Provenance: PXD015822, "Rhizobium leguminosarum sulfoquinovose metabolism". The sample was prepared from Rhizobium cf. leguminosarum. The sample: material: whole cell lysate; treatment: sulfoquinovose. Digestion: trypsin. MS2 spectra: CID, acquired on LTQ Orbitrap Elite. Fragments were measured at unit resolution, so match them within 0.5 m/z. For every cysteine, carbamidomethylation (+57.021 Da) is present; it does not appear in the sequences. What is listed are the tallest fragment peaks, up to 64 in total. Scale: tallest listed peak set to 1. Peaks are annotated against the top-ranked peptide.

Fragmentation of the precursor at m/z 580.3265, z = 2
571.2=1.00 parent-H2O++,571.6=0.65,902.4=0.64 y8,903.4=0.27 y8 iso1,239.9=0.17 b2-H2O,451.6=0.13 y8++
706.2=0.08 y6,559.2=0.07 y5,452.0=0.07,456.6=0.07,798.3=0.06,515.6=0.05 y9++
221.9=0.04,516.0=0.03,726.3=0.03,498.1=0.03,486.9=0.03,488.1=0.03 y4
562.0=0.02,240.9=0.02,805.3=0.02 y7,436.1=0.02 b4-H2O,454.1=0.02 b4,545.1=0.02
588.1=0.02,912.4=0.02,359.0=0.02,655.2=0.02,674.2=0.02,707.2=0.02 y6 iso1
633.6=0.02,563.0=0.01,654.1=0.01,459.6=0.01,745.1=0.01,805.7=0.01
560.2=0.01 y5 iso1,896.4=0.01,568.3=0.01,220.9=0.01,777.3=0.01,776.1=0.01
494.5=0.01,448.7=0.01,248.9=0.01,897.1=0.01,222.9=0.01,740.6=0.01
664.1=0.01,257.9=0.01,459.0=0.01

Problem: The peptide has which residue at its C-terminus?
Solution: Arginine (R)

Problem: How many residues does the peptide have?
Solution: Number of residues: 10.

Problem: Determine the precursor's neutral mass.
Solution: By the relation M = (m/z − 1.00728) × 2, M is 1158.638 Da.

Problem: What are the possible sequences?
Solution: EKPVFAEIAR
Probability correct: 99%
Not ruled out: -